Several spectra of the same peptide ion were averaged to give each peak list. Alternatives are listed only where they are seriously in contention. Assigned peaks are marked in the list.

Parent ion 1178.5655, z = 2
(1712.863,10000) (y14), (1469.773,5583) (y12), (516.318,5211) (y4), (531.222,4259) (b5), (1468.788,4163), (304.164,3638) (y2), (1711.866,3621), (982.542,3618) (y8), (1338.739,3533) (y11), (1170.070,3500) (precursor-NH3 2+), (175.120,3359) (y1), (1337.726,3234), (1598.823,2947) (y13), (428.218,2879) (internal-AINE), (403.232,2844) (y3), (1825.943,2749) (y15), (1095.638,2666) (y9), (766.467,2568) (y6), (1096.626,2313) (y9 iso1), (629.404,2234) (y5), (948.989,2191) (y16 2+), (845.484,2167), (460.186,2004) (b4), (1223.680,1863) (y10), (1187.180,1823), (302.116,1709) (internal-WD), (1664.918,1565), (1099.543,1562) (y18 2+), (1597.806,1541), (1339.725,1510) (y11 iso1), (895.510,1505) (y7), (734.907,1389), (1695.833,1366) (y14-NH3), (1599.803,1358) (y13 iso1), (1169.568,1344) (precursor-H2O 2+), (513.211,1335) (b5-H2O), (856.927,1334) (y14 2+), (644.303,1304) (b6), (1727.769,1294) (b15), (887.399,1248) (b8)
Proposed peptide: SAWDAINEMN(+0.98)QLSEHILVER
P(correct): 0.95
PTMs: deamidation on N10
Calculated mass: 2355.1165 Da
Protein's organism: Escherichia coli
Order not shown by the fragments: S1-A2, W3-D4

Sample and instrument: The origin of the sample is Escherichia coli. Precursor fragmentation: HCD.